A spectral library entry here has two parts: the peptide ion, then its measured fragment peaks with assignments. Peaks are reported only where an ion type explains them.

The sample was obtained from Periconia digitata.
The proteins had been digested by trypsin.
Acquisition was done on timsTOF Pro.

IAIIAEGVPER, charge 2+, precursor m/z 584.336
298.209 <9> = b3
369.249 <1> = int AIIA
384.182 <3> = y3-NH3
401.209 <17> = y3
411.292 <2> = b4
482.331 <3> = b5
500.279 <2> = y4
557.299 <30> = y5
575.334 <1> = prec-H2O²⁺
668.394 <2> = b7
686.342 <36> = y6
757.377 <100> = y7
852.449 <2> = y8-H2O
870.463 <70> = y8
983.546 <26> = y9
1054.584 <10> = y10
Probability: 99%